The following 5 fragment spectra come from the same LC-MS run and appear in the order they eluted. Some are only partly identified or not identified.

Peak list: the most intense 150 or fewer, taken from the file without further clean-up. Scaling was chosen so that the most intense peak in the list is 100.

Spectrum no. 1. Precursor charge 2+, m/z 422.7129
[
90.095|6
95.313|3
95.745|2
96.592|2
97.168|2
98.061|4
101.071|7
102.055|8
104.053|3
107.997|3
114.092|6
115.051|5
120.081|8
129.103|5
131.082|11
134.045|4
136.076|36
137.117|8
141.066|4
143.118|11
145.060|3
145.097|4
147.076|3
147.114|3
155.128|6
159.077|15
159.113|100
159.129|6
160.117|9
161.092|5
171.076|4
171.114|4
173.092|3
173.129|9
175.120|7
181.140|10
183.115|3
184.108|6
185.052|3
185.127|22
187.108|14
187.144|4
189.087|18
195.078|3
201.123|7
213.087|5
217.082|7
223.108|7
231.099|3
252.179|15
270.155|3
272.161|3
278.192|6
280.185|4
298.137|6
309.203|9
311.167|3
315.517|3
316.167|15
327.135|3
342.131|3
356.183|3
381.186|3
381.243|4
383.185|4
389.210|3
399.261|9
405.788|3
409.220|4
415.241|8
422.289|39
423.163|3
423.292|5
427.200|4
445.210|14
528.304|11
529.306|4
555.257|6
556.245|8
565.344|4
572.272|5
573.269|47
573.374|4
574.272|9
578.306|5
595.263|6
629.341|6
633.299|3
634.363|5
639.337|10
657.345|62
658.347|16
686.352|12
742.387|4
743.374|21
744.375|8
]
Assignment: TGIQEMR[Label:13C(6)15N(4)] (99%)
Cleavages seen: 6 of 6; Source protein: Splicing factor 3B subunit 2 (SF3B2, Q13435)
Fragment annotation: 185.13 y1+, 316.17 y2+, 445.21 y3+, 573.27 y4+, 686.35 y5+, 743.37 y6+, 159.08 b2+, 272.16 b3+, 427.20 y3-H2O+, 555.26 y4-H2O+, 556.25 y4-NH3+, 141.07 b2-H2O+, 131.08 a2+, 101.07 imm. Q, 102.06 imm. E, 104.05 imm. M, 574.27 y4+ isotope, 744.38 y6+ isotope

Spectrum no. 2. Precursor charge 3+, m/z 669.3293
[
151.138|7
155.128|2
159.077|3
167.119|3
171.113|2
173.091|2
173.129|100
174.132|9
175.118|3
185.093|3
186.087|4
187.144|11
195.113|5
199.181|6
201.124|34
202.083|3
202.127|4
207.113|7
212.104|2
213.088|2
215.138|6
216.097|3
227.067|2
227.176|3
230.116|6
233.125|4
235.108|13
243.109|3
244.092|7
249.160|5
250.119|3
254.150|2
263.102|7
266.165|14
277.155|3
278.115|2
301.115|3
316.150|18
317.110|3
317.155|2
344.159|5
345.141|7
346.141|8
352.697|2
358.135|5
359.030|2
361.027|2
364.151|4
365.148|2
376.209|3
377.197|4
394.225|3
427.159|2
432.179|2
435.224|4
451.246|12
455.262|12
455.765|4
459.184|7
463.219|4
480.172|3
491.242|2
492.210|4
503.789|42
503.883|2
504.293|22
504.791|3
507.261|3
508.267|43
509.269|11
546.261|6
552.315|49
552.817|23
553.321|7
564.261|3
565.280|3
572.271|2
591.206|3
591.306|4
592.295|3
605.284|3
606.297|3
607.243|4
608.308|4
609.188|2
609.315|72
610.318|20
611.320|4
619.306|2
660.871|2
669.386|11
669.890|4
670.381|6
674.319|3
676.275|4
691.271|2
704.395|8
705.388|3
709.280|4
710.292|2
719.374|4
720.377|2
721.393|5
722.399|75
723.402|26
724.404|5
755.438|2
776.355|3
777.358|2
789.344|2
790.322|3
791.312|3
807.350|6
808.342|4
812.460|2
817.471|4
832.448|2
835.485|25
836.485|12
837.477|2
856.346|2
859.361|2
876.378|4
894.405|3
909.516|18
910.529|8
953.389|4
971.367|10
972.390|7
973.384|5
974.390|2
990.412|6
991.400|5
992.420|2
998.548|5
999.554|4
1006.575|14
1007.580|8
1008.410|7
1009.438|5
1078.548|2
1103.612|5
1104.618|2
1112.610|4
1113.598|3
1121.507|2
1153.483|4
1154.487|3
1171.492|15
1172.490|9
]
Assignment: TVDFTQDSNYLLTGGQDK[Label:2H(4)] (99%)
Cleavages seen: 14 of 17; Source protein: Serine-threonine kinase receptor-associated protein (STRAP, Q9Y3F4)
Fragment annotation: 151.14 y1+, 266.17 y2+, 394.23 y3+, 451.25 y4+, 508.27 y5+, 609.32 y6+, 722.40 y7+, 835.49 y8+, 998.55 y9+, 201.12 b2+, 316.15 b3+, 463.22 b4+, 564.26 b5+, 807.35 b7+, 1171.49 b10+, 376.21 y3-H2O+, 377.20 y3-NH3+, 491.24 y5-NH3+, 591.31 y6-H2O+, 704.40 y7-H2O+, 352.70 y7-H2O++, 817.47 y8-H2O+, 546.26 b5-H2O+, 674.32 b6-H2O+, 789.34 b7-H2O+, 790.32 b7-NH3+, 876.38 b8-H2O+, 990.41 b9-H2O+, 991.40 b9-NH3+, 1153.48 b10-H2O+, 173.13 a2+, 435.22 a4+, 159.08 int(TG), 186.09 int(GQ), 187.14 int(LT-CO), 199.18 int(LL-CO), 202.08 int(SN), 212.10 int(TQ-H2O), 215.14 int(LT), 216.10 int(TGG), 227.18 int(LL), 230.12 int(TQ), 235.11 int(DF-CO), 243.11 int(GGQ), 244.09 int(QD), 249.16 int(YL-CO), 250.12 int(NY-CO), 263.10 int(DF), 277.16 int(YL), 278.12 int(NY), 301.12 int(GQD), 317.11 int(DSN), 344.16 int(TGGQ), 345.14 int(TQD), 346.14 int(DFT-H2O), 358.14 int(GGQD), 364.15 int(DFT), 365.15 int(SNY), 480.17 int(DSNY), 492.21 int(DFTQ), 174.13 a2+ isotope, 202.13 b2+ isotope, 317.16 b3+ isotope, 509.27 y5+ isotope, 610.32 y6+ isotope, 611.32 y6+ 2nd isotope, 723.40 y7+ isotope, 724.40 y7+ 2nd isotope, 836.49 y8+ isotope, 999.55 y9+ isotope, 1154.49 b10-H2O+ isotope, 1172.49 b10+ isotope

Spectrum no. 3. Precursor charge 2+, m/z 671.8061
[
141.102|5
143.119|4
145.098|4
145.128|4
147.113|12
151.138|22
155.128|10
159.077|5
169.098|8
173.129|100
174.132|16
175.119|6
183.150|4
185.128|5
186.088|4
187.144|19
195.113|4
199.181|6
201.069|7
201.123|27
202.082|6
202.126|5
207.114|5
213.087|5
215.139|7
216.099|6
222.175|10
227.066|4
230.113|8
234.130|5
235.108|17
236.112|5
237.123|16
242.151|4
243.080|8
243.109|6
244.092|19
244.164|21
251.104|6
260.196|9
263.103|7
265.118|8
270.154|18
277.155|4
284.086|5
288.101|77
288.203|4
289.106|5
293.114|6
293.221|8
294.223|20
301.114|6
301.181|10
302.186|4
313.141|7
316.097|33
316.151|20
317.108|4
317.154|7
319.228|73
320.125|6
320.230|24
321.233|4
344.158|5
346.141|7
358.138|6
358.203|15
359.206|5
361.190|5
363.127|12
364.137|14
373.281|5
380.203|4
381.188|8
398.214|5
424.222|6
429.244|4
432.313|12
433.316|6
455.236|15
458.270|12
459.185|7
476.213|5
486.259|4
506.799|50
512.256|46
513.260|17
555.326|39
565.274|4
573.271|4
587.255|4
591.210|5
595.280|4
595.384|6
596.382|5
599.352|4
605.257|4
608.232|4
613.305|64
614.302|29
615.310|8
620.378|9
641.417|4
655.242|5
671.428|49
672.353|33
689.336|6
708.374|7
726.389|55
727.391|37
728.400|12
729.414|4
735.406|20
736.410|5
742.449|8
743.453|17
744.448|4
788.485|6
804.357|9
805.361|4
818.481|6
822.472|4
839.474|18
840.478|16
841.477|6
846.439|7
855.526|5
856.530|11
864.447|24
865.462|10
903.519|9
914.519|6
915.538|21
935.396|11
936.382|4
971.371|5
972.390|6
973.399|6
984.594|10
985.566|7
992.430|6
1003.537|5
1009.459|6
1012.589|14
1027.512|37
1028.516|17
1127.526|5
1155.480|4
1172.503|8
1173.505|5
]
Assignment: SC[+125.0477]YEDGW[+3.9949]LIK (40%); another sequence or form (60%)
Fragment annotation: 147.11 y1+, 260.20 y2+, 373.28 y3+, 620.38 y5+, 735.41 y6+, 864.45 y7+, 1027.51 y8+, 316.10 b2+, 846.44 y7-H2O+, 288.10 a2+, 289.11 a2+ isotope, 736.41 y6+ isotope, 1028.52 y8+ isotope

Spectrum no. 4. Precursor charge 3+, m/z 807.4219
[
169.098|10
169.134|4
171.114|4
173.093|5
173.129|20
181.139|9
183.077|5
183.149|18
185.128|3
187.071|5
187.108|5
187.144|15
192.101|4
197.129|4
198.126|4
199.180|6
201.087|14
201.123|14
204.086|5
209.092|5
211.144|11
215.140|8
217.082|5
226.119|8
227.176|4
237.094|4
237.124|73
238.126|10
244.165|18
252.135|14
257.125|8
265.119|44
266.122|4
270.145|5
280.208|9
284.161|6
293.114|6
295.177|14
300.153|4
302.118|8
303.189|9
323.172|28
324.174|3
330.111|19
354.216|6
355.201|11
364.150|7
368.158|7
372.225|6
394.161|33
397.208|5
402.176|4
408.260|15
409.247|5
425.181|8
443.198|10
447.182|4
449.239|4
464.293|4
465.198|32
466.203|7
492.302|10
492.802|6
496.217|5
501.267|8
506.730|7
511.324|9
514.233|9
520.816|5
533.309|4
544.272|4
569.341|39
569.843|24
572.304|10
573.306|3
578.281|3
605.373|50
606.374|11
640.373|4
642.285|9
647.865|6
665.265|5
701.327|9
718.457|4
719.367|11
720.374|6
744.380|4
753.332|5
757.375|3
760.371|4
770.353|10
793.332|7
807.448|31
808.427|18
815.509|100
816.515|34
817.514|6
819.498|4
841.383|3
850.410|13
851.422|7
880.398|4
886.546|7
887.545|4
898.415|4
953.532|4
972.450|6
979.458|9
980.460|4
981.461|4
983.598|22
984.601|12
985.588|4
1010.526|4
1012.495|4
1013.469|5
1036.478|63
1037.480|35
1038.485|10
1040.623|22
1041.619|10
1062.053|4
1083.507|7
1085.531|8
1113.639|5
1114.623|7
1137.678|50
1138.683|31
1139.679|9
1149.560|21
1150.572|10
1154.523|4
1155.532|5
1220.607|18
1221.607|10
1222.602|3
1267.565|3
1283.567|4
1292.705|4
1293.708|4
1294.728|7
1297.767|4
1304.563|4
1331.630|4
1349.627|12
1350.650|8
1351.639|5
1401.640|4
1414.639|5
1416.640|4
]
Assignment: TC[+125.0477]IAQQQGGAAEPGPAPIPVEVR[+6.0201] (90%)
Source protein: Leucine-rich repeat-containing protein 14 (LRRC14, Q15048)
Fragment annotation: 181.14 y1+, 280.21 y2+, 409.25 y3+, 605.37 y5+, 303.19 y5++, 718.46 y6+, 815.51 y7+, 408.26 y7++, 886.55 y8+, 983.60 y9+, 492.30 y9++, 1040.62 y10+, 520.82 y10++, 1137.68 y11+, 569.34 y11++, 330.11 b2+, 443.20 b3+, 514.23 b4+, 642.29 b5+, 770.35 b6+, 898.42 b7+, 1154.52 b11+, 1283.57 b12+, 425.18 b3-H2O+, 496.22 b4-H2O+, 753.33 b6-NH3+, 880.40 b7-H2O+, 302.12 a2+, 226.12 int(GPA), 252.14 int(PGP), 257.13 int(GGAA), 323.17 int(PGPA), 533.31 int(PGPAPI), 324.17 int(PGPA) isotope, 492.80 y9++ isotope, 569.84 y11++ isotope, 606.37 y5+ isotope, 816.52 y7+ isotope, 817.51 y7+ 2nd isotope, 887.55 y8+ isotope, 984.60 y9+ isotope, 1041.62 y10+ isotope, 1138.68 y11+ isotope, 1139.68 y11+ 2nd isotope, 1155.53 b11+ isotope

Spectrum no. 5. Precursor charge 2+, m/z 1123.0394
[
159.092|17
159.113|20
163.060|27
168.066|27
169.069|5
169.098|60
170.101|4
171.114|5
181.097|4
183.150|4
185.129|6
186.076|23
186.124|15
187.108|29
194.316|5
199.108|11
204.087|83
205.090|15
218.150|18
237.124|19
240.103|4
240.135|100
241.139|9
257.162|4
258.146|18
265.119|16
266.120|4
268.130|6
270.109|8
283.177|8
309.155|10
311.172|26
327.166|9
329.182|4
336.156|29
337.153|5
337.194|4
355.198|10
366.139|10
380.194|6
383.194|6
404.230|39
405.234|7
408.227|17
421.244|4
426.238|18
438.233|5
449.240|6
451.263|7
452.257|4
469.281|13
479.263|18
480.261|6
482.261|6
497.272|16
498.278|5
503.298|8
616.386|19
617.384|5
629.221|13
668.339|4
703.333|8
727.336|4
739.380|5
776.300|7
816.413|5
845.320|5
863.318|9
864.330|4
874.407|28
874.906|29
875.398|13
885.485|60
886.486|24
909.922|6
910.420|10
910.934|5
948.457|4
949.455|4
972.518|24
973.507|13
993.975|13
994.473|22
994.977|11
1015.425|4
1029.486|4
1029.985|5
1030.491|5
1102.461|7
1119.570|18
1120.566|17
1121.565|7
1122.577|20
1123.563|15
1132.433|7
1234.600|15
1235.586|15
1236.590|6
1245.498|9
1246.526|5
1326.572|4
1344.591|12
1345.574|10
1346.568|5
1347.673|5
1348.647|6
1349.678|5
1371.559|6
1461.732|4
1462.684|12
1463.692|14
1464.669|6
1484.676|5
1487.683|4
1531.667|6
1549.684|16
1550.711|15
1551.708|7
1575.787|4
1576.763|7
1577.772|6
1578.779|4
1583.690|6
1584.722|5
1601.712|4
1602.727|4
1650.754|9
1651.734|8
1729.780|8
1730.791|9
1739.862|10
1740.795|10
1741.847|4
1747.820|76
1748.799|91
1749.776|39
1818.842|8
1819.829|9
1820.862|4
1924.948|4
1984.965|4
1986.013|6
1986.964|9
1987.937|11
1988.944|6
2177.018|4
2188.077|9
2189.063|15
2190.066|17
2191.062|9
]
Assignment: SVAPAAPTSC[+125.0477]DFSPGDLVWAK via the M+1 peak (90%)
Source protein: DNA mismatch repair protein Msh6 (MSH6, P52701)
Fragment annotation: 218.15 y2+, 404.23 y3+, 503.30 y4+, 616.39 y5+, 885.49 y8+, 972.52 y9+, 1234.60 y11+, 1462.68 y12+, 1549.68 y13+, 1650.75 y14+, 1747.82 y15+, 874.41 y15++, 1818.84 y16+, 909.92 y16++, 993.98 y18++, 1029.49 y19++, 187.11 b2+, 258.15 b3+, 355.20 b4+, 426.24 b5+, 497.27 b6+, 1729.78 y15-H2O+, 169.10 b2-H2O+, 240.14 b3-H2O+, 408.23 b5-H2O+, 479.26 b6-H2O+, 159.11 a2+, 469.28 a6+, 171.11 int(VA), 181.10 int(PT-H2O), 199.11 int(PT), 270.11 int(PGD), 311.17 int(APAA), 383.19 int(PGDL), 438.23 int(PAAPT), 482.26 int(PGDLV), 629.22 int(PTSC[+125.0477]D), 668.34 int(PGDLVW), 776.30 int(PTSC[+125.0477]DF), 159.09 imm. W, 170.10 b2-H2O+ isotope, 241.14 b3-H2O+ isotope, 405.23 y3+ isotope, 498.28 b6+ isotope, 617.38 y5+ isotope, 874.91 y15++ isotope, 886.49 y8+ isotope, 910.42 y16++ isotope, 994.47 y18++ isotope, 994.98 y18++ 2nd isotope, 1029.99 y19++ isotope, 1030.49 y19++ 2nd isotope, 1463.69 y12+ isotope, 1730.79 y15-H2O+ isotope

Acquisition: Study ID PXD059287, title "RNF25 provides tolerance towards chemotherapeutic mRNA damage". The sample was taken from Homo sapiens. Sample conditions: strain: HAP1; material: cells; dose: 5 µM; time: 4 hours; extract: diGly (ubiquitin remnant) peptide enrichment. The enzyme used for digestion was trypsin. MS2 spectra: HCD, acquired on Q Exactive Plus.